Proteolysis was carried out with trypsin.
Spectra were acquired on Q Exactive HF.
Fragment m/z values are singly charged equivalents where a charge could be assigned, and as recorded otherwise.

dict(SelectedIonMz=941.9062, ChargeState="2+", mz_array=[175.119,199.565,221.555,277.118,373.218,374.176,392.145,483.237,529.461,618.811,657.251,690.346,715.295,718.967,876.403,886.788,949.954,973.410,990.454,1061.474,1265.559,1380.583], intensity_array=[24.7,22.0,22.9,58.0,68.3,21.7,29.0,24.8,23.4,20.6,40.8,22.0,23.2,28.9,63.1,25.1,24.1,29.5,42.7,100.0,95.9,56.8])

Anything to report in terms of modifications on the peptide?
No modification to report.

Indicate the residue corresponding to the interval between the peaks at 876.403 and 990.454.
The gap is 114.051, which matches asparagine (N), residue mass 114.043.

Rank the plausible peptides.
EPFEDGFANGEESTPTR
Conf.: high
Not ruled out: none found

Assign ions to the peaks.
1061.474 is y10, 1265.559 is y12, 373.218 is y3, 876.403 is y8, 277.118 is int FE, 1380.583 is y13, 990.454 is y9, 657.251 is b6-18, 973.410 is y9-17, 392.145 is int FED, 175.119 is y1, 690.346 is y6, 374.176 is b3